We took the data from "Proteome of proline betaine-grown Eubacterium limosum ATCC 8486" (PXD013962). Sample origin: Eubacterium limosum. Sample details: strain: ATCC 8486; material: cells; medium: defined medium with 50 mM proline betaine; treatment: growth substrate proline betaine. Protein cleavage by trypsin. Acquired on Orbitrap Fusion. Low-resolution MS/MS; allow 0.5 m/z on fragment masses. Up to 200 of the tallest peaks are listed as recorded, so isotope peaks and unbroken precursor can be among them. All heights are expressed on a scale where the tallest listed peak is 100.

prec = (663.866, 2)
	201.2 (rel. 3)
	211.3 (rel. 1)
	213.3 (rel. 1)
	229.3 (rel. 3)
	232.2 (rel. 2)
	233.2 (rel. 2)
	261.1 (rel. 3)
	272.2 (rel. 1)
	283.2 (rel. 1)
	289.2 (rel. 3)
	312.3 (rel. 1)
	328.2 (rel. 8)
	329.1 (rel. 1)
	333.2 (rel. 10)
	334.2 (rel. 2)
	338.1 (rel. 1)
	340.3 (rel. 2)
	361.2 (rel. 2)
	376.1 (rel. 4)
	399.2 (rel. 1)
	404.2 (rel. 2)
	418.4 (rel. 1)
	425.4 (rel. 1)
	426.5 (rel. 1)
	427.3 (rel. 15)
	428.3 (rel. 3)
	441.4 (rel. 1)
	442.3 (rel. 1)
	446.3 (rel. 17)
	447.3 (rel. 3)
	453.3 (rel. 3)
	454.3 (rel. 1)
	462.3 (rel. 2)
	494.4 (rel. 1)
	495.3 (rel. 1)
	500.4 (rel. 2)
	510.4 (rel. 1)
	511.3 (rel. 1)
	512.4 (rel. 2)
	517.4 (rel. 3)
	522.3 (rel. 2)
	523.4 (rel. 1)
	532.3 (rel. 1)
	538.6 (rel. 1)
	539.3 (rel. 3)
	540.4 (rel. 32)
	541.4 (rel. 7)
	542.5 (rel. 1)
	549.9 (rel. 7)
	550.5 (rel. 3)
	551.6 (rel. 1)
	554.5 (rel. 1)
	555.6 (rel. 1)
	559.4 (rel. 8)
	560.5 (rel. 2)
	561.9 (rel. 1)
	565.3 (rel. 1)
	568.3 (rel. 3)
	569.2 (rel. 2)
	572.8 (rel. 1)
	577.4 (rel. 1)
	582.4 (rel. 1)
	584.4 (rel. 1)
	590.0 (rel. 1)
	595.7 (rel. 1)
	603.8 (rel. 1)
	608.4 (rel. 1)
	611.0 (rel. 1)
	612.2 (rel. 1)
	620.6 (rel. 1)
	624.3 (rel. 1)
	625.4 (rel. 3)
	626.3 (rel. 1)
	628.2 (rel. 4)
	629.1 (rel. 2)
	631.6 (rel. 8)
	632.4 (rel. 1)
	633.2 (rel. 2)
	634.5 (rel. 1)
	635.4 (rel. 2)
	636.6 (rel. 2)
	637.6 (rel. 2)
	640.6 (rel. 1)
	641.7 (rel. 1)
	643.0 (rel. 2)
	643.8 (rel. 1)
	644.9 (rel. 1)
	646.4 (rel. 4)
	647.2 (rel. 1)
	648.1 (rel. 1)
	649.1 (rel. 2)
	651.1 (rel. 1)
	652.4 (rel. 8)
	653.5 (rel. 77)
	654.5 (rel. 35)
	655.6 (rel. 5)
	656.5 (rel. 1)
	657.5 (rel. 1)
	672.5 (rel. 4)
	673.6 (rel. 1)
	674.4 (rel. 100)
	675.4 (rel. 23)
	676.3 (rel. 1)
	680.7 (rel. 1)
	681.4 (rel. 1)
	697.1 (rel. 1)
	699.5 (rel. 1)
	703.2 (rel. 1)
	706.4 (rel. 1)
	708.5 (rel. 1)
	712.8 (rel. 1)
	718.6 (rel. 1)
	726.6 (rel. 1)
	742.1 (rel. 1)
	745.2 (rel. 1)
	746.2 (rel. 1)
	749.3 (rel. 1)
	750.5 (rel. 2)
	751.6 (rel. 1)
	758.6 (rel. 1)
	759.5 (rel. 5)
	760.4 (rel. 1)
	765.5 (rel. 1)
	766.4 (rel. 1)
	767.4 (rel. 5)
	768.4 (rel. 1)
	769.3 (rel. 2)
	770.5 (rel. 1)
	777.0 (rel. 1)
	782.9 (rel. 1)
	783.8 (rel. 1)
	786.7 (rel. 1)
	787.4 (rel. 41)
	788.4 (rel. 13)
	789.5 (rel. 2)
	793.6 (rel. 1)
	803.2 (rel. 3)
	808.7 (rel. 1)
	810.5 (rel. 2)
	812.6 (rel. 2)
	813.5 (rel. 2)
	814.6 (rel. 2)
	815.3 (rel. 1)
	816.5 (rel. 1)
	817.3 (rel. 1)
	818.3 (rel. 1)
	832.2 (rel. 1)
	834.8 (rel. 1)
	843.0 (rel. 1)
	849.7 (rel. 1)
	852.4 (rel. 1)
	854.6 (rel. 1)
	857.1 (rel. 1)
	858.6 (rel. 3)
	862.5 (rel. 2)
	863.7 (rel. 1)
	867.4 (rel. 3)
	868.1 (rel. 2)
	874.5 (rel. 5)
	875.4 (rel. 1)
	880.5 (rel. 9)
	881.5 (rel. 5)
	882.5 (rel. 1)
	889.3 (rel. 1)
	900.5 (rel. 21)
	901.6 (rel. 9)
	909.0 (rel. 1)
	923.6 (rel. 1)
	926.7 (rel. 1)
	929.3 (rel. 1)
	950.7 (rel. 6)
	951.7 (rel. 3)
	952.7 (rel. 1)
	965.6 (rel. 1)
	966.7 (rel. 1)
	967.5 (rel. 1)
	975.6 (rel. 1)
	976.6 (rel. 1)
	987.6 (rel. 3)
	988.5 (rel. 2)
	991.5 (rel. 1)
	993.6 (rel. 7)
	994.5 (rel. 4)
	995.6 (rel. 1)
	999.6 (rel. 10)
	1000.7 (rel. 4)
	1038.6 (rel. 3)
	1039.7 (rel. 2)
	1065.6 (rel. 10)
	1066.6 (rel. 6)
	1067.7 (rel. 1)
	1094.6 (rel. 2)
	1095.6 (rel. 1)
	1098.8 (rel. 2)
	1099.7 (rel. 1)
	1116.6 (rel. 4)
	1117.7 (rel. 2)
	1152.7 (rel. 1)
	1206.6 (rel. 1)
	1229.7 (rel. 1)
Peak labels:
462.3: y4
674.4: y6 +PD
787.4: y7 +L
900.5: y8 +L
999.6: y9 +V
500.4: y9^2
549.9: y10^2 +V
229.3: b2 +N[+0.9840]I
328.2: b3 +V
427.3: b4 +V
540.4: b5 +L
653.5: b6 +L
635.4: b6-H2O
201.2: a2
625.4: a6
428.3: b4+i
541.4: b5+i
654.5: b6+i
675.4: y6+i
788.4: y7+i
901.6: y8+i
1000.7: y9+i
Best candidate: N[+0.9840]IVVLLPDTGER (98%)
Modified residues: deamidation on N1
Monoisotopic mass: 1325.7191 Da
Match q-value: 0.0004